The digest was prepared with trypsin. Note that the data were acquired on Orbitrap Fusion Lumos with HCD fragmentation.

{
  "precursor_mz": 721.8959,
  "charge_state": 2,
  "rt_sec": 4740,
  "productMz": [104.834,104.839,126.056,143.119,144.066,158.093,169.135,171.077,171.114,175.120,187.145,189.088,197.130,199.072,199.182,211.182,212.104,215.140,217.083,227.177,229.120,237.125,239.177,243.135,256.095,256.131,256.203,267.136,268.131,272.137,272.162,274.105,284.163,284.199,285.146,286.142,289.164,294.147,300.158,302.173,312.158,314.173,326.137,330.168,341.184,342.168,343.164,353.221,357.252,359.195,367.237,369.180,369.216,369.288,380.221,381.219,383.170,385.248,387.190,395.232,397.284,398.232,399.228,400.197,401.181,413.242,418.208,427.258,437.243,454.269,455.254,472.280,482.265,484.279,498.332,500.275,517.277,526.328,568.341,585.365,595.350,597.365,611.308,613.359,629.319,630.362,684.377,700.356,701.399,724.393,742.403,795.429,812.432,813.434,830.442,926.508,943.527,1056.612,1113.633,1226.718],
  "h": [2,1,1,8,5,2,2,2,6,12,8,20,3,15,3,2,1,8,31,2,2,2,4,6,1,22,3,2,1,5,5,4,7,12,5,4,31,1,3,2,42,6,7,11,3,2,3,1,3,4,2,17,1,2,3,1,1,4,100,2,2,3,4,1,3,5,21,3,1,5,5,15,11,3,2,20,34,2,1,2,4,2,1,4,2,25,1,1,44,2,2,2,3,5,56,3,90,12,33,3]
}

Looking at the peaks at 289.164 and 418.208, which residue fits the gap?
Taking the difference yields 129.044, in agreement with glutamate (E), residue mass 129.043.

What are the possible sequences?
1) DTLGILEAIVENR (confidence 0.99)

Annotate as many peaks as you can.
175.12: y1
289.16: y2
418.21: y3
517.28: y4
630.36: y5
701.40: y6
830.44: y7
943.53: y8
1056.61: y9
1113.63: y10
1226.72: y11
217.08: b2
330.17: b3
387.19: b4
500.28: b5
613.36: b6
742.40: b7
813.43: b8
158.09: y1-NH3
272.14: y2-NH3
400.20: y3-H2O
401.18: y3-NH3
684.38: y6-NH3
812.43: y7-H2O
199.07: b2-H2O
312.16: b3-H2O
369.18: b4-H2O
482.27: b5-H2O
595.35: b6-H2O
724.39: b7-H2O
795.43: b8-H2O
189.09: a2
302.17: a3
359.20: a4
472.28: a5
585.37: a6
143.12: int(LG-CO)
171.11: int(LG)
187.15: int(TL-CO)
197.13: int(TL-H2O)
199.18: int(IL-CO)
215.14: int(TL)
227.18: int(IL)
229.12: int(VE)
243.14: int(LE)
272.16: int(TLG)
284.20: int(LGI)
314.17: int(LEA)
343.16: int(VEN)
385.25: int(TLGI)
397.28: int(LGIL)
413.24: int(GILE)
427.26: int(ILEA)

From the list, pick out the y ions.
y1, y2, y3, y4, y5, y6, y7, y8, y9, y10 and y11.

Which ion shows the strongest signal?
Ion b4 is the peak at m/z 387.190: the first 4 residues (DTLG), charge 1+.

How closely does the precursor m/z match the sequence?
That is an error of -0.3 ppm, since the calculated m/z is 721.8961.